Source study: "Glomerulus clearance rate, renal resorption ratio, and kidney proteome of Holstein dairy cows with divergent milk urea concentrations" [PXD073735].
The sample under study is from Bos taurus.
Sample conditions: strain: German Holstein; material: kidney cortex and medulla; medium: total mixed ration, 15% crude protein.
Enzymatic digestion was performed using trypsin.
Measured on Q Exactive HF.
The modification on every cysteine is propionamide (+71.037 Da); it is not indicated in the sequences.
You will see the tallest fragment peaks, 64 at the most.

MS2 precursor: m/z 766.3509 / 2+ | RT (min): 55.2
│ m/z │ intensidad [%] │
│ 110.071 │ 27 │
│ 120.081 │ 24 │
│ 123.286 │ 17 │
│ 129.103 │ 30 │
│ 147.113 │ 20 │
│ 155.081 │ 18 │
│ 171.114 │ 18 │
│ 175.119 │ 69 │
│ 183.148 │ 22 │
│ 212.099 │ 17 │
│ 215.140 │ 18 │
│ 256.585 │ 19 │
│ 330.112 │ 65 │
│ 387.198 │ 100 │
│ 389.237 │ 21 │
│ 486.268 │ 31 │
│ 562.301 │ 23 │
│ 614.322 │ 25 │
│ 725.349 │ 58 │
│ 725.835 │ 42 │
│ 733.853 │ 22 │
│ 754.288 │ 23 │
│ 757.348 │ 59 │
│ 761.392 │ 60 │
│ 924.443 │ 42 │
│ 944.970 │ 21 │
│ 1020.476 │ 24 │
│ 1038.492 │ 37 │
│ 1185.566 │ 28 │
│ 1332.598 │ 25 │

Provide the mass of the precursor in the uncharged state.
1530.687 Da = 2 × (m/z − 1.00728).

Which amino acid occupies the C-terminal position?
It is arginine (R).

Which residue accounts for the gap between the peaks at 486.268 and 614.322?
Taking the difference yields 128.054, in agreement with glutamine (Q), residue mass 128.059.

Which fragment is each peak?
175.119 (y1 +R); 387.198 (y3 +PD); 486.268 (y4 +V); 614.322 (y5 +Q); 761.392 (y6 +F); 924.443 (y7 +Y); 1038.492 (y8 +N); 1185.566 (y9 +F); 1332.598 (y10 +M(+15.99)); 1020.476 (y8-H2O); 330.112 (b3-NH3); 754.288 (b6-NH3); 757.348 (parent-H2O++); 120.081 (imm F)

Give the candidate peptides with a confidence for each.
QAM(+15.99)FNYFQVPDR 99%